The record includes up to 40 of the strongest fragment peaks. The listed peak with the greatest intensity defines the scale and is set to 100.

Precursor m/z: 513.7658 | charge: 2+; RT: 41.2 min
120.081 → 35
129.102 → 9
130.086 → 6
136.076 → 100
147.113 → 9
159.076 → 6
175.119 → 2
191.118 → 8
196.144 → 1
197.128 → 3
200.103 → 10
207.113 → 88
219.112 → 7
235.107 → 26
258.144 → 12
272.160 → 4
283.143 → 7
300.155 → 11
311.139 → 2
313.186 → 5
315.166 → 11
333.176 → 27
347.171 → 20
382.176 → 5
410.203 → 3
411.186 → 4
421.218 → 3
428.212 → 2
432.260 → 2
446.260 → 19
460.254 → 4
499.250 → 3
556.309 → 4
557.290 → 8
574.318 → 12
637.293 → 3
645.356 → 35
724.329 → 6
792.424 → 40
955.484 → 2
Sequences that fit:
- AYFAQIE[Carbamidomethyl]K | strong
PTMs: carbamidomethylation on E7 | Calculated monoisotopic mass: 1025.5182 Da | Error: -1.1 ppm | Bond coverage: 7 of 7 | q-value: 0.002 | Source protein: Dolichyl-diphosphooligosaccharide--protein glycosyltransferase subunit OST2 (OST2, P46964) | Position in protein: 33-40 | Taxon: Saccharomyces cerevisiae
Fragment annotation:
120.081 → 35 [imm(F)]
129.102 → 9 [y1-H2O]
130.086 → 6 [y1-NH3]
136.076 → 100 [imm(Y)]
147.113 → 9 [y1]
159.076 → 6 [?]
175.119 → 2 [?]
191.118 → 8 [internal FA-CO]
196.144 → 1 [?]
197.128 → 3 [?]
200.103 → 10 [internal AQ]
207.113 → 88 [a2]
219.112 → 7 [internal FA]
235.107 → 26 [b2]
258.144 → 12 [?]
272.160 → 4 [internal IE[Carbamidomethyl]-CO]
283.143 → 7 [internal YF-CO]
300.155 → 11 [internal IE[Carbamidomethyl]]
311.139 → 2 [internal YF]
313.186 → 5 [internal AQI]
315.166 → 11 [y2-H2O]
333.176 → 27 [y2]
347.171 → 20 [internal FAQ]
382.176 → 5 [b3]
410.203 → 3 [internal QIE[Carbamidomethyl]-H2O]
411.186 → 4 [?]
421.218 → 3 [?]
428.212 → 2 [internal QIE[Carbamidomethyl]]
432.260 → 2 [?]
446.260 → 19 [y3]
460.254 → 4 [internal FAQI]
499.250 → 3 [internal AQIE[Carbamidomethyl]]
556.309 → 4 [y4-H2O]
557.290 → 8 [y4-NH3]
574.318 → 12 [y4]
637.293 → 3 [?]
645.356 → 35 [y5]
724.329 → 6 [?]
792.424 → 40 [y6]
955.484 → 2 [y7]

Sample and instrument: Origin (species): Saccharomyces cerevisiae. The study compares the two isoforms of the yeast oligosaccharyltransferase complex, containing either Ost3p or Ost6p, purified from engineered strains that express only one isoform. Mass spectrometry of the purified complexes measured glycosylation site occupancy (after EndoH treatment) and site-specific glycan profiles on the complex glycoproteins Stt3p, Wbp1p and Ost1p. Kinetic assays with synthetic peptides and lipid-linked oligosaccharides were done separately by UPLC. The sample: strain: BY4742 derivative; material: purified oligosaccharyltransferase complex; genotype: OST3 complex only (ost6 deletion, OST3 overexpression, OST4-1D4 tag); extract: tryptic peptides, EndoH deglycosylated. Proteolytic enzyme: trypsin. Acquisition details: instrument Q Exactive, fragmentation HCD.